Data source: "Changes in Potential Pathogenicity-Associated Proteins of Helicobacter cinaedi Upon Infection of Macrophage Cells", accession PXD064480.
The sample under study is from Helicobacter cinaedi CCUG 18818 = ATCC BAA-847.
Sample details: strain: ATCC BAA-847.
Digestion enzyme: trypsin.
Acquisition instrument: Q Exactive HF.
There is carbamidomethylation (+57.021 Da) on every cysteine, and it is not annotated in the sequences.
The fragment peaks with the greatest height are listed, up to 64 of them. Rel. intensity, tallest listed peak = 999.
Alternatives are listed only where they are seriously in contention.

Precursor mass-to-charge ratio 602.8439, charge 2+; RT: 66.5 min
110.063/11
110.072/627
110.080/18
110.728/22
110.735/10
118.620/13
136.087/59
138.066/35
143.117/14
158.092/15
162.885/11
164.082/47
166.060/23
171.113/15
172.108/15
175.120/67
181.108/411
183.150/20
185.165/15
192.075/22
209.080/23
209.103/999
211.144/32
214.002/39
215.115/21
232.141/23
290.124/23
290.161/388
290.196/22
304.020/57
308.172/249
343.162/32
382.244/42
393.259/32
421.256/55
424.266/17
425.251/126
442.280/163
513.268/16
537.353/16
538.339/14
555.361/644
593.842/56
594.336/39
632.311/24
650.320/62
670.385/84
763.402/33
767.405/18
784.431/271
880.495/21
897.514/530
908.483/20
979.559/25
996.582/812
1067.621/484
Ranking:
#1 HAVINDLPLGR | near certain
PTMs: none | Chemical formula: C53H89N17O15 | Theoretical neutral mass: 1203.6724 Da | Mass error: +0.7 ppm | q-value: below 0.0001 | Protein: 26 kDa antigen (ahpC, A0AAI8QGK0) | Residues: 137-147 | Protein's organism: Helicobacter cinaedi | Residues the ladder does not order: P8-L9
Peak annotations: immonium H (110.072), internal-AV-28 (143.117), y1-17 (158.092), internal-AV (171.113), y1 (175.120), a2 (181.108), internal-LP-28 (183.150), b2 (209.103), internal-LP (211.144), y2-17 (215.115), y2 (232.141), b3-18 (290.161), b3 (308.172), internal-IND (343.162), a4 (393.259), b4 (421.256), y4-18 (424.266), y4-17 (425.251), y4 (442.280), y5-17 (538.339), y5 (555.361), p-18^2+ (593.842), p-17^2+ (594.336), b6-18 (632.311), b6 (650.320), y6 (670.385), b7 (763.402), y7-17 (767.405), y7 (784.431), y8-17 (880.495), y8 (897.514), y9-17 (979.559), y9 (996.582), y10 (1067.621)